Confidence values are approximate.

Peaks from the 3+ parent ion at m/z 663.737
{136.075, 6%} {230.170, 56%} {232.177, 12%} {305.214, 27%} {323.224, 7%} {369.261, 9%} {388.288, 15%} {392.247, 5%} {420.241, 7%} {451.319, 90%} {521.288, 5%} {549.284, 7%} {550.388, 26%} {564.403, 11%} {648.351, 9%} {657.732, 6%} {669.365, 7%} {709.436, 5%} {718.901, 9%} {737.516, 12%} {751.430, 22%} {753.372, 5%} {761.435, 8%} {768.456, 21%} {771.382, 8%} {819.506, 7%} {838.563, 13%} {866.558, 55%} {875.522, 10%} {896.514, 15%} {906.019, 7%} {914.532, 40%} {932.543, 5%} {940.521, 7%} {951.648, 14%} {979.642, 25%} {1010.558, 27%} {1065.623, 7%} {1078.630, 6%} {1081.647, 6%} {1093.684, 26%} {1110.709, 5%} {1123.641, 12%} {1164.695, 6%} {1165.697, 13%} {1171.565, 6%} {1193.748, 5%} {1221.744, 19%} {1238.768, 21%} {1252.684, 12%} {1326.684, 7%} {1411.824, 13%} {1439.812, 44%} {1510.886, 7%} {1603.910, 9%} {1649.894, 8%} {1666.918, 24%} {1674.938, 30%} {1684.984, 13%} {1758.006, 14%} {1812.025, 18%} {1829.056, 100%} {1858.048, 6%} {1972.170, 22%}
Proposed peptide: (tmtpro)-K(tmtpro)EINQW(diox)VK(tmtpro) (0.90)
Mods: a TMTpro tag on the N-terminus, a TMTpro tag on K1, dioxidation on W6 and a TMTpro tag on K8; Theoretical neutral mass: 1988.1876 Da; Intensity explained: 47%; Bonds covered: 7 of 7; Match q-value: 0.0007; Order taken from the database: none
Assigned peaks:
m/z 451.319: y1
m/z 550.388: y2
m/z 768.456: y3
m/z 896.514: y4
m/z 1010.558: y5
m/z 1123.641: y6
m/z 1252.684: y7
m/z 737.516: b1
m/z 369.261: b1++
m/z 866.558: b2
m/z 979.642: b3
m/z 1093.684: b4
m/z 1221.744: b5
m/z 1439.812: b6
m/z 751.430: y3-NH3
m/z 761.435: b7-NH3++
m/z 838.563: a2
m/z 951.648: a3
m/z 1193.748: a5
m/z 1411.824: a6
m/z 657.732: parent-H2O+++
m/z 305.214: cleaved tag

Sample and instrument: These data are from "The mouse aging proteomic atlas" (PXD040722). Sample: Mus musculus. The sample: strain: C57BL/6J; genotype: wild type; mixed in run: ages 6, 15, 24 and 30 months. The peptides come from proteins digested with trypsin. Data were collected on Orbitrap Fusion Lumos.